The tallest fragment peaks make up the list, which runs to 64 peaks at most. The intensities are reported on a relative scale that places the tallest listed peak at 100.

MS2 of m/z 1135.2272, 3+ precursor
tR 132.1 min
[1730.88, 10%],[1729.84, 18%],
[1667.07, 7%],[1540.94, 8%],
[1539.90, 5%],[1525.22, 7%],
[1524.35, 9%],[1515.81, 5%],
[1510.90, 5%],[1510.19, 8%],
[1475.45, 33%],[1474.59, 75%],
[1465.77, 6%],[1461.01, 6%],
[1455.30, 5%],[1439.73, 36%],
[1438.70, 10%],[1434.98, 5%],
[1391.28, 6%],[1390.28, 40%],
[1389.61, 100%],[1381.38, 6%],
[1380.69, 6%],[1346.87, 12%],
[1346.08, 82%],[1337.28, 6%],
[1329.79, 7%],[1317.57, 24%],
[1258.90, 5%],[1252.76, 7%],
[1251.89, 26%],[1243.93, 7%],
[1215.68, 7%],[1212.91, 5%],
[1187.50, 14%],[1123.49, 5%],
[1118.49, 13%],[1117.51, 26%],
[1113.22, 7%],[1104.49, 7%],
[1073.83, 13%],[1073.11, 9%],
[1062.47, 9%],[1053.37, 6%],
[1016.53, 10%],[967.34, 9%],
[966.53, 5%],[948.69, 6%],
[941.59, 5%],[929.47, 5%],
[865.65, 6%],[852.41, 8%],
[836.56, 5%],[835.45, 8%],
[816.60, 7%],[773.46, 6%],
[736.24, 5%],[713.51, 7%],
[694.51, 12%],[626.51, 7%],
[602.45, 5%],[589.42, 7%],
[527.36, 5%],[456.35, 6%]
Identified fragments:
* 694.51 = y(6)
* 967.34 = y(17)^2+
* 1016.53 = y(18)^2+
* 1073.83 = y(19)^2+
* 1187.50 = y(21)^2+
* 1251.89 = y(22)^2+
* 835.45 = y(22)^3+
* 1317.57 = y(23)^2+
* 1346.08 = y(24)^2+
* 1389.61 = y(25)^2+
* 1474.59 = y(27)^2+
* 1524.35 = y(28)^2+
* 1667.07 = y(31)^2+
* 456.35 = b(5)
* 527.36 = b(6)
* 626.51 = b(7)
* 713.51 = b(8)
* 1461.01 = b(28)^2+
* 1729.84 = y(15)-17
* 1337.28 = y(24)-18^2+
* 1380.69 = y(25)-18^2+
* 1465.77 = y(27)-18^2+
* 1117.51 = a(12)
* 1730.88 = y(15)-17 iso1
ID: AGDLVAVSGMEDINVGETVC(+57.02)PVDHQ(+0.98)DPLPVLR
Est. probability: 55%
Other possibilities: AGDLVAVSGMEDIN(+0.98)VGETVC(+57.02)PVDHQDPLPVLR [20%]; AGDLVAVSGMEDINVGETVC(+57.02)PVDHQDPLPVLR at M+1 [5%]; something unlisted [20%]
Neutral mass: 3402.660 Da

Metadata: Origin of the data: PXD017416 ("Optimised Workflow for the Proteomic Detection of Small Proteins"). The sample material stems from Bacillus subtilis subsp. subtilis str. 168. Experimental condition: strain: 168 trp+; material: cells; extract: trypsin digest; method: LTQ Orbitrap Elite, CID. The proteins had been digested by trypsin. Fragmentation used: CID. Fragment masses are of low resolution, good to about 0.5 m/z.